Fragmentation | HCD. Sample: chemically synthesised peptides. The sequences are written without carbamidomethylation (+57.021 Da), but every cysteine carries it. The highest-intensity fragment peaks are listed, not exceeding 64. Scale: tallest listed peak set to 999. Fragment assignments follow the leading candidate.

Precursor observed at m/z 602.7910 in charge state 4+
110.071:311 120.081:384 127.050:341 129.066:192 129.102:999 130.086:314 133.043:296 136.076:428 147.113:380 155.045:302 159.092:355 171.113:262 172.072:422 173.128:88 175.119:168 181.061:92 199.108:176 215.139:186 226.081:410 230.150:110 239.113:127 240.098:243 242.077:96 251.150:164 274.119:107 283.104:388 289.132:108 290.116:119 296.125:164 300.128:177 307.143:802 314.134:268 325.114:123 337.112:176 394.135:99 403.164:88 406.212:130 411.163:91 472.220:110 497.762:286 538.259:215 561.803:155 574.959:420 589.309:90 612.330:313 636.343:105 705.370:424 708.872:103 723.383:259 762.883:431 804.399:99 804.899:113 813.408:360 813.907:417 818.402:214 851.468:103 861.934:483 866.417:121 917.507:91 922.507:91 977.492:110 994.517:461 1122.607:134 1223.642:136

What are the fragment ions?
147.11 [y1] | 307.14 [y2] | 406.21 [y3] | 994.52 [y8] | 497.76 [y8(2+)] | 1122.61 [y9] | 561.80 [y9(2+)] | 612.33 [y10(2+)] | 705.37 [y11(2+)] | 762.88 [y12(2+)] | 813.41 [y13(2+)] | 861.93 [y14(2+)] | 574.96 [y14(3+)] | 172.07 [b2] | 300.13 [b3] | 129.10 [y1-18] | 130.09 [y1-17] | 289.13 [y2-18] | 290.12 [y2-17] | 977.49 [y8-17] | 804.40 [y13-18(2+)] | 804.90 [y13-17(2+)] | 155.05 [b2-17] | 283.10 [b3-17] | 411.16 [b4-17] | 171.11 [internal PT-28] | 199.11 [internal PT] | 230.15 [internal TK] | 296.13 [internal PTD-18] | 314.13 [internal PTD] | 403.16 [internal TDW] | 589.31 [internal PRSTF] | 120.08 [immonium F] | 133.04 [immonium C(cam)] | 159.09 [immonium W] | 813.91 [y13(2+) isotope]

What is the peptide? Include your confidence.
* GNQQNGSPTDWTKPRSTFVCK [0.99]

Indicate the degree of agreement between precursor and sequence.
The theoretical m/z is 602.7907, which gives an error of +0.4 ppm.

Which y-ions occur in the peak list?
y1, y2, y3, y8, y9, y10, y11, y12, y13 and y14.